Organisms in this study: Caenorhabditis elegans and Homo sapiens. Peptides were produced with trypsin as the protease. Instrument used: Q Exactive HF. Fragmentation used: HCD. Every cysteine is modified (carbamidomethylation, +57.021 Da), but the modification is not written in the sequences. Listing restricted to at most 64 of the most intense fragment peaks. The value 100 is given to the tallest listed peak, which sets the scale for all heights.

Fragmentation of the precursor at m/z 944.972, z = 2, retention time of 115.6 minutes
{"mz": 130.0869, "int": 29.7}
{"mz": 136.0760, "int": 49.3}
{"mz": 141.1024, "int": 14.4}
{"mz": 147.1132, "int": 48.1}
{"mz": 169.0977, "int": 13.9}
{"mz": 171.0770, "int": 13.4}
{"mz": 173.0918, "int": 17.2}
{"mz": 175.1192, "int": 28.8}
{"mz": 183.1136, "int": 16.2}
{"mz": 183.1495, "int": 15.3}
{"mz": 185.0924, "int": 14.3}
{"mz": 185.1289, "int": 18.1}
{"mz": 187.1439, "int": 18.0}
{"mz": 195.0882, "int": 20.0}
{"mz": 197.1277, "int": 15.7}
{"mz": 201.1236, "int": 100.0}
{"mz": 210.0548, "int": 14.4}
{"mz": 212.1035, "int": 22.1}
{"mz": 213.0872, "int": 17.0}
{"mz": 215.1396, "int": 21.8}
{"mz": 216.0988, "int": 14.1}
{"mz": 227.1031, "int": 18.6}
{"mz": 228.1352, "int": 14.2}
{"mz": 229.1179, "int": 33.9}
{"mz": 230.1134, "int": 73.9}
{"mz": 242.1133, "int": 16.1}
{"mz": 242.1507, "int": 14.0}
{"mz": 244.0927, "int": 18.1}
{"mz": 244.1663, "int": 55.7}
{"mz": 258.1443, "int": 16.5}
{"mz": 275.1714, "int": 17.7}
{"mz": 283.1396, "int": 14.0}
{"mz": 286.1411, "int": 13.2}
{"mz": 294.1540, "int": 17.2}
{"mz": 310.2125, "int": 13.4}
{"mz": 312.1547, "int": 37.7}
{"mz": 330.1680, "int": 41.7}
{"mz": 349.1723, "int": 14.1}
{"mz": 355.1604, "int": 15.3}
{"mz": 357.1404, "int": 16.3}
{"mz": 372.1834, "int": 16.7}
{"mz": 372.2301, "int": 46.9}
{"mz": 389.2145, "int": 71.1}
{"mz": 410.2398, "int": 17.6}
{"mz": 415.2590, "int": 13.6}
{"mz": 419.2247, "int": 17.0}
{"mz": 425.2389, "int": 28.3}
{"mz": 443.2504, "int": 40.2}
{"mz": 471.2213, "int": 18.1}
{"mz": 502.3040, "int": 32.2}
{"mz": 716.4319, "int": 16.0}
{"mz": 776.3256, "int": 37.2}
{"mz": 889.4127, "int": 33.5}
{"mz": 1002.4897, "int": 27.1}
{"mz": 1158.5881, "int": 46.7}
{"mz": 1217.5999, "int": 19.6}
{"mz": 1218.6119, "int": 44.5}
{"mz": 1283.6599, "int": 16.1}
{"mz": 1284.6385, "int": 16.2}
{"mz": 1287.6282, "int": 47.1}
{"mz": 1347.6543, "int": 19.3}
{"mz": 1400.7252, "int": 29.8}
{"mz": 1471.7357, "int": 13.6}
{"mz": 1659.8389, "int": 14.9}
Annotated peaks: 147.1132 = y1 +K, 372.2301 = y4 +GPA, 776.3256 = y7 +CED, 889.4127 = y8 +L, 1002.4897 = y9 +L, 1158.5881 = y11 +GV, 1287.6282 = y12 +E, 1400.7252 = y13 +I, 1471.7357 = y14 +A, 1659.8389 = y16 +ST, 230.1134 = b2 +TQ, 130.0869 = y1-NH3, 201.1236 = y2-NH3, 212.1035 = b2-H2O, 213.0872 = b2-NH3, 471.2213 = b5-H2O, 286.1411 = EGV internal
What it could be:
- TQSTAIEGVLLCEDGPAK (98%)
Mods: only the fixed ones; Intensity explained: 37%; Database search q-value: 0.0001; Source protein: Transthyretin-like family protein (ttr-7, Q7YZH4); Residues: 24-41; Observed mass: 1887.929 Da